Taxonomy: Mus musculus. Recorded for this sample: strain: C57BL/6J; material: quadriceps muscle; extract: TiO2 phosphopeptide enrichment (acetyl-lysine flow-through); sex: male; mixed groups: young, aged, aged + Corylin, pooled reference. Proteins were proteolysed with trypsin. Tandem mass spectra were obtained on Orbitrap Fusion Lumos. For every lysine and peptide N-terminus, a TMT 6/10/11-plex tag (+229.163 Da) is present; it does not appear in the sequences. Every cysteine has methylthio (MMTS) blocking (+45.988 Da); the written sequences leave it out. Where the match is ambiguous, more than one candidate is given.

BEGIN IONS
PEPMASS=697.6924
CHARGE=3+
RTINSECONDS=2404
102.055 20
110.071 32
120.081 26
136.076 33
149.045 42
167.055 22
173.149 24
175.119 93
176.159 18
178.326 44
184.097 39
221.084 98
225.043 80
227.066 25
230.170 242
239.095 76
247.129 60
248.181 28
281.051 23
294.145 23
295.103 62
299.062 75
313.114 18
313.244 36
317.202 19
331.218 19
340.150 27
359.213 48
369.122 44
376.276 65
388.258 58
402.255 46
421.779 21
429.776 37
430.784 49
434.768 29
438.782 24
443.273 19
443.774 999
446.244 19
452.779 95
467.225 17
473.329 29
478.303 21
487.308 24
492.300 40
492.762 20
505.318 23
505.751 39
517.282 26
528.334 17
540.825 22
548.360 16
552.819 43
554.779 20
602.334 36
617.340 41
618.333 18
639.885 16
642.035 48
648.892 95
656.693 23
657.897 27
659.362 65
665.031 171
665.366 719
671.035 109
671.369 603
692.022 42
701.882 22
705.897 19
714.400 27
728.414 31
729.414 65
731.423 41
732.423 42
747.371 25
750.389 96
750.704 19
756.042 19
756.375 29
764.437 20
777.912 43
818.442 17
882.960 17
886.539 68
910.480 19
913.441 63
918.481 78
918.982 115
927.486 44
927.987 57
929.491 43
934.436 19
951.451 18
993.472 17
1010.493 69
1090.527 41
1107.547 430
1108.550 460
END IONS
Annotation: 175.12 [y1]; 467.23 [y3]; 913.44 [y7]; 1010.49 [y8]; 505.75 [y8^2+]; 1107.55 [y9]; 359.21 [b1]; 446.24 [b2]; 402.26 [b3^2+]; 492.76 [b4^2+]; 993.47 [y8-NH3]; 1090.53 [y9-NH3]; 886.54 [b4-H3PO4]; 443.77 [b4-H3PO4^2+]; 492.30 [b5-H3PO4^2+]; 540.83 [b6-H3PO4^2+]; 714.40 [b9-H3PO4^2+]; 331.22 [a1]; 665.03 [parent-H3PO4^3+]; 102.06 [Imm-E]; 136.08 [Imm-Y]; 230.17 [intact tag]; 1108.55 [y9 13C]
Sequences that fit:
1. ESKT[+79.9663]PPPYSVYER [almost certain, 99%]
Mods: phosphorylation on T4; Calculated mass: 2090.0491 Da; Mass error: +3.0 ppm; Matched intensity: 41%; Cleavages seen: 8 of 12; Protein: Dedicator of cytokinesis protein 4 (Dock4, P59764); Organism: Mus musculus; Neutral mass: 2090.055 Da; Order not fixed by the main ion series: P7-V10, Y11-E12